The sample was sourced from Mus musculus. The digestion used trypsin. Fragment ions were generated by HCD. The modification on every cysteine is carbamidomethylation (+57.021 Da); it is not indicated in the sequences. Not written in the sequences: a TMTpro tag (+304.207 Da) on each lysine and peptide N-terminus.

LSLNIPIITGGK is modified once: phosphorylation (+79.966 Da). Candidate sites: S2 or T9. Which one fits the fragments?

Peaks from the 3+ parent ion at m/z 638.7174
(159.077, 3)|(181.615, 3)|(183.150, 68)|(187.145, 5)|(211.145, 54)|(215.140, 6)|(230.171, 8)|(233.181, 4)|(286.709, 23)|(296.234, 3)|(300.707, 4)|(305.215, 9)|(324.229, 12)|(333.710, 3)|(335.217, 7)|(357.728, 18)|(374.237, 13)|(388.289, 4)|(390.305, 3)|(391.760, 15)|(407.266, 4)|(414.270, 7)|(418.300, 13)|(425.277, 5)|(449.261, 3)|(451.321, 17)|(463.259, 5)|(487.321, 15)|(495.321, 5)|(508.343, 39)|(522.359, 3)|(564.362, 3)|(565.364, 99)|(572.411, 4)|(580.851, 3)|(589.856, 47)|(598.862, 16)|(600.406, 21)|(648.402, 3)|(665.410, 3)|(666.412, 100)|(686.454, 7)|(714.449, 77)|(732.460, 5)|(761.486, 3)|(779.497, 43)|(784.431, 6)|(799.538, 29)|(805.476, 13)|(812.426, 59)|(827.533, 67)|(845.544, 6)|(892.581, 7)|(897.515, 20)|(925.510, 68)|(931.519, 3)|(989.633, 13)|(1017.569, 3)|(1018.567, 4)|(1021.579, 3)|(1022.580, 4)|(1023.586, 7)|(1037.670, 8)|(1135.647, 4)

When tested against y4 at 666.412, b4 at 812.426 and b5 at 925.510, the placement at S2 holds and the placement at T9 does not. S2 carries the modification: LS[+79.9663]LNIPIITGGK.

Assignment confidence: 0.99
Assignments:
- 666.412: y4
- 565.364: y3
- 714.449: b4-H3PO4
- 925.510: b5
- 183.150: internal-IP-CO
- 827.533: b5-H3PO4
- 812.426: b4
- 211.145: internal-IP
- 779.497: y5
- 508.343: y2
- 600.406: b3-H3PO4
- 897.515: a5
- 451.321: y1
- 487.321: b2-H3PO4
- 989.633: y7
- 418.300: b1
- 324.229: internal-IPI
- 305.215: intact tag
- 1037.670: b7-H3PO4
- 892.581: y6
- 215.140: internal-IT
- 784.431: a4
- 425.277: internal-PIIT
- 495.321: y7^2
- 187.145: internal-IT-CO
- 1135.647: b7
- 648.402: y4-H2O
- 390.305: a1
- 761.486: y5-H2O
- 159.077: internal-TG
- 333.710: y4^2